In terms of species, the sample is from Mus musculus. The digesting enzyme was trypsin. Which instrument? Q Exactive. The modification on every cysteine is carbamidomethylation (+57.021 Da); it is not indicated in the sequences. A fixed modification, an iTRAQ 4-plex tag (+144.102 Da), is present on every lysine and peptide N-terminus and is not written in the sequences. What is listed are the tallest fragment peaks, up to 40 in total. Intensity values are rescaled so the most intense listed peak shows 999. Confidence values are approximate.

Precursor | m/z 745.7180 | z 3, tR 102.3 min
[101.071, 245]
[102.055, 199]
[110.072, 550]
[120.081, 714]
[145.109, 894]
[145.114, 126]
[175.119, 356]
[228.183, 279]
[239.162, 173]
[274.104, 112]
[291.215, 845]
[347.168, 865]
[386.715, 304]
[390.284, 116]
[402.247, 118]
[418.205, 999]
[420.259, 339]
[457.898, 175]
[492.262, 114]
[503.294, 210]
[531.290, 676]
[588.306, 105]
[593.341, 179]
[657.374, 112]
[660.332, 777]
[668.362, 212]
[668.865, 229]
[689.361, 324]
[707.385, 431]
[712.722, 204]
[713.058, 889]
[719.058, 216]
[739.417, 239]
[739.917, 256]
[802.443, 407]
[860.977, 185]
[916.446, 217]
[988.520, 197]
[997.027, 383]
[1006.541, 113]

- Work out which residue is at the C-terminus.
  The residue is lysine (K).

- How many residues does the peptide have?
  Length: 15 residues.

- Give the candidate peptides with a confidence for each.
  SDALEFQQKLS(+79.97)AEEK, confident

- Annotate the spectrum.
  418.21  b3
145.11  whole tag
713.06  precursor-98^3+
347.17  b2
291.22  y1
660.33  b5
120.08  immonium F
531.29  b4
802.44  y6-98
420.26  y2
689.36  y5-98
739.92  y10-98^2+ isotope
101.07  immonium Q
739.42  y10-98^2+
668.87  b9^2+ isotope
668.36  b9^2+
503.29  a4
102.06  immonium E
402.25  y2-18

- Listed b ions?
  b2, b3, b4, b5 and b9.

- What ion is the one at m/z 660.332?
  m/z 660.332 corresponds to b5, i.e. the first 5 residues (SDALE), charge 1+.

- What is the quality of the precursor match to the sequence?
  The calculated m/z comes out at 745.7138, for an error of +5.6 ppm.

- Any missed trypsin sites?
  Missed sites: 1, after K9.